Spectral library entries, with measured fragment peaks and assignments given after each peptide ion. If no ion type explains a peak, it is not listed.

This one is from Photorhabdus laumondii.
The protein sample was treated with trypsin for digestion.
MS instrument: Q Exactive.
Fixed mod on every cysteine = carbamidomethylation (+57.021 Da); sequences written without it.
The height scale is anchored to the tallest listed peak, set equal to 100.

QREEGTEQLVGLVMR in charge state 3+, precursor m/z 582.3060
175.12 10 y1
240.10 5 int EQ-H2O
258.11 4 int EQ
270.18 5 int LVG
289.13 5 y2-NH3
306.16 4 y2
342.16 3 b6-H2O++
342.65 2 b6-NH3++
351.17 2 b6++
405.23 11 y3
406.68 11 b7-H2O++
415.19 3 int REE
415.69 8 b7++
416.18 3 int GTEQ
470.71 14 b8-H2O++
479.72 14 b8++
518.31 10 y4
527.25 4 b9-H2O++
536.26 7 b9++
543.25 5 b4
575.33 100 y5
600.27 6 b5
673.33 3 a6
674.40 64 y6
683.31 7 b6-H2O
684.30 4 b6-NH3
701.32 13 b6
787.49 22 y7
802.36 2 a7
812.35 5 b7-H2O
813.34 3 b7-NH3
830.36 25 b7
915.54 7 y8
930.43 3 a8
940.41 4 b8-H2O
958.42 37 b8
1043.51 7 a9
1054.48 3 b9-NH3
1071.51 13 b9
How sure: 0.99